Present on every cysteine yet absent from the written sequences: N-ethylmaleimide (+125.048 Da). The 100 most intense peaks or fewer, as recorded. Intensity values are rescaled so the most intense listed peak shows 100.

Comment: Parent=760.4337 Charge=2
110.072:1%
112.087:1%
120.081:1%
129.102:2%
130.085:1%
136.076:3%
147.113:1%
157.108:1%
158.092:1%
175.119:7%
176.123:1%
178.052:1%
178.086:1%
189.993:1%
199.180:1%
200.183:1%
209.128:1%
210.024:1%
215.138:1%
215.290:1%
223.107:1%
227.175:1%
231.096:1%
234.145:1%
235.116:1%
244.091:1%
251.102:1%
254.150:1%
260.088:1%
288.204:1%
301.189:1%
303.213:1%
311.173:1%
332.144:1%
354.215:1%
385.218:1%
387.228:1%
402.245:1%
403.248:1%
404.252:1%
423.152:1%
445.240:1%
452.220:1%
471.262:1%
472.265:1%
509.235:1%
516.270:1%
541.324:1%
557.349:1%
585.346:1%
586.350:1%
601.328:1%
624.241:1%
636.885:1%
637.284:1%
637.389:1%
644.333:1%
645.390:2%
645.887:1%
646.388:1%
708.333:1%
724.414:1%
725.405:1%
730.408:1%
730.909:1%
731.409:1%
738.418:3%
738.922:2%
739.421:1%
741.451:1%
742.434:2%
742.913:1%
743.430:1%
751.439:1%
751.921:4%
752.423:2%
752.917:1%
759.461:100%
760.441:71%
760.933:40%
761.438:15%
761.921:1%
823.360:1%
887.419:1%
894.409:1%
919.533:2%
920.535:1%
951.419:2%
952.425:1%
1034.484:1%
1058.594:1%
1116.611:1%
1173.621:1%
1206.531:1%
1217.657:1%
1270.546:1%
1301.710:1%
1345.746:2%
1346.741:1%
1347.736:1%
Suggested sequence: TETIRPASIFTKR
Certainty: near certain
Molecular formula: C67H114N20O20
Error: +0.7 ppm
Intensity explained: 11%
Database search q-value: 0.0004
Species: Rattus norvegicus
Neutral mass: 1518.853 Da
Order taken from the database: T1-E2, I4-R5, P6-A7, S8-F10
Assignments:
immonium R-NH3	112.087
immonium F	120.081
y1-H2O+	157.108
y1-NH3+	158.092
y1+	175.119
y1+ iso1	176.123
b2+	231.096
y2+	303.213
b3+	332.144
b7++	385.218
y3-NH3+	387.228
b5+	601.328
y11-NH3++	636.885
y11-NH3++ iso1	637.389
y11++	645.390
y11++ iso1	645.887
y11++ iso2	646.388
y6+	751.439
parent-NH3++	751.921
parent-NH3++ iso1	752.423
y8+	919.533
y8+ iso1	920.535
y9-NH3+	1058.594
b10+	1116.611
b11+	1217.657
b12+	1345.746
b12+ iso1	1346.741
b12+ iso2	1347.736
Another precursor seems to contribute: YSGDFGADAQGAM[Oxidation]SK, charge 2, m/z 760.82; its peaks: y1+ 147.113, y2+ 234.145, b2+ 251.102, b4+ 423.152, y4+ 452.220, y5+ 509.235, y7+ 708.333, y8+ 823.360, y10+ 951.419

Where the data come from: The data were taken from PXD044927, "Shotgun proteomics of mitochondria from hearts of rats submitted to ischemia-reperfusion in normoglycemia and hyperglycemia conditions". Taxon: Rattus norvegicus. Sample conditions: material: cardiac mitochondria; treatment: ex vivo ischemia-reperfusion; medium: hyperglycemic Krebs-Henseleit buffer. Peptides were produced with trypsin as the protease. Instrument: Q Exactive HF.